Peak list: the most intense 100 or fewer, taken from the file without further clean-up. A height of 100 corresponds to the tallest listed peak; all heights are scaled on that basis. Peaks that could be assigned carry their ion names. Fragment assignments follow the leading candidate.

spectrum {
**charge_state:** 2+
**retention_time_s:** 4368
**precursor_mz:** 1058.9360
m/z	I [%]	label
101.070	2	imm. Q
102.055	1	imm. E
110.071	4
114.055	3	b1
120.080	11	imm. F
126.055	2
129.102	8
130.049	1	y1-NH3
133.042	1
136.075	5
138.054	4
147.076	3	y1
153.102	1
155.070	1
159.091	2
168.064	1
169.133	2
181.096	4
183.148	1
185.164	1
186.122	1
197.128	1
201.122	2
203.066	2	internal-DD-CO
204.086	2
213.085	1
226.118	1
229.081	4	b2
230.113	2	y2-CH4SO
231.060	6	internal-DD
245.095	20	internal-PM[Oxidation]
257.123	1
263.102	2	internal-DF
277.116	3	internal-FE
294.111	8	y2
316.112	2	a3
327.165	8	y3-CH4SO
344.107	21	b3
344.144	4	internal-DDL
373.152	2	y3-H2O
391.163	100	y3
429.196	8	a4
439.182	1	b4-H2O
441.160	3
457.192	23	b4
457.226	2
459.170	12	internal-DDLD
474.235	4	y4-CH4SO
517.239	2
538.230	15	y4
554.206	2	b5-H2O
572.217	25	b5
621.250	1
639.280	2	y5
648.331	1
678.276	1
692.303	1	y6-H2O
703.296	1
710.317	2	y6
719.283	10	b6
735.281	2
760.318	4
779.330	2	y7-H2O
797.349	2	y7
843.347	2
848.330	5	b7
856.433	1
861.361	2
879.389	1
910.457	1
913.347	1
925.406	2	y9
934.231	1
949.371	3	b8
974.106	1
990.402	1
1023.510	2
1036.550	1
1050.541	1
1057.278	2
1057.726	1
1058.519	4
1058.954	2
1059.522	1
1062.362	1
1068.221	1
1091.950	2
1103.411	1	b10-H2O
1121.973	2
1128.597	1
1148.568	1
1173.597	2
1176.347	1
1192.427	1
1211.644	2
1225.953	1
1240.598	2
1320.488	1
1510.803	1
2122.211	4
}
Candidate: [Acetyl]-ADDLDFETGDAGASATFPM[Oxidation]Q
Match probability: 0.99
Mods: acetylation on the N-terminus and oxidation on M19 | Chemical formula: C89H129N21O37S | Monoisotopic mass: 2115.8579 Da | Error: -0.2 ppm | Share of listed intensity explained: 73% | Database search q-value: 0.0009 | Order taken from the database: G9-A11, G12-A13

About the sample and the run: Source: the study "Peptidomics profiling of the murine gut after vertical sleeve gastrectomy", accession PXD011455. Taxon: Mus musculus. Sample conditions: extract: 80% acetonitrile supernatant, HLB solid phase extraction, reduced and alkylated peptides. The samples were not digested with a protease. Instrument used: Q Exactive.